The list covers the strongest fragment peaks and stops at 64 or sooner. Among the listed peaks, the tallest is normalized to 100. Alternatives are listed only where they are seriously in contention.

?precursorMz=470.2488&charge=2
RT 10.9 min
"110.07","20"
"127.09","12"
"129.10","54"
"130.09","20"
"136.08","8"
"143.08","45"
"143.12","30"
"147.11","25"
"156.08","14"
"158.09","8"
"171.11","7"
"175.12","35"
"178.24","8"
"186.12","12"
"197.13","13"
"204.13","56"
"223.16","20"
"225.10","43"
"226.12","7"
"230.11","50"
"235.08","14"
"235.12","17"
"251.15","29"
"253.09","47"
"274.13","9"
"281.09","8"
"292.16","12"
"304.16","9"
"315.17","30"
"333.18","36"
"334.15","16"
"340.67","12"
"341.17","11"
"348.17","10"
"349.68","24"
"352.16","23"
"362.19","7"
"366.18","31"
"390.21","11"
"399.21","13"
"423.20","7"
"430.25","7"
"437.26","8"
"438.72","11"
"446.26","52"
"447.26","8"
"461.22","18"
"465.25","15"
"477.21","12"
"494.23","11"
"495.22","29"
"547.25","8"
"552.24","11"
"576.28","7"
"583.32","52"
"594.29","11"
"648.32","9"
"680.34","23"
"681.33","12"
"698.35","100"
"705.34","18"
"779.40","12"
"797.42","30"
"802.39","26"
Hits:
  AAVN[Deamidated]HIEGK, 0.99
Monoisotopic mass: 938.4821 Da
Precursor mass error: +1.0 ppm
Backbone bonds with an ion: 7 of 8
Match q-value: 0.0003
Ion assignments: [(147.11, "y1+"), (204.13, "y2+"), (333.18, "y3+"), (446.26, "y4+"), (583.32, "y5+"), (292.16, "y5++"), (698.35, "y6+"), (349.68, "y6++"), (797.42, "y7+"), (399.21, "y7++"), (143.08, "b2+"), (494.23, "b5+"), (304.16, "b6++"), (129.10, "y1-H2O+"), (130.09, "y1-NH3+"), (186.12, "y2-H2O+"), (315.17, "y3-H2O+"), (680.34, "y6-H2O+"), (340.67, "y6-H2O++"), (341.17, "y6-NH3++"), (779.40, "y7-H2O+"), (390.21, "y7-H2O++"), (477.21, "b5-NH3+"), (143.12, "AV-CO internal"), (171.11, "AV internal"), (223.16, "HI-CO internal"), (225.10, "N[Deamidated]H-CO internal"), (251.15, "HI internal"), (253.09, "N[Deamidated]H internal"), (352.16, "VN[Deamidated]H internal"), (366.18, "N[Deamidated]HI internal"), (423.20, "AVN[Deamidated]H internal"), (465.25, "VN[Deamidated]HI internal"), (495.22, "N[Deamidated]HIE internal"), (110.07, "Imm-H")]

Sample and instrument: Taxonomy: Moorella thermoacetica ATCC 39073. Experimental condition: strain: ATCC 39073. Proteins were subjected to digestion with trypsin. The peptide ions were fragmented by HCD; the mass spectrometer was Orbitrap Fusion Lumos.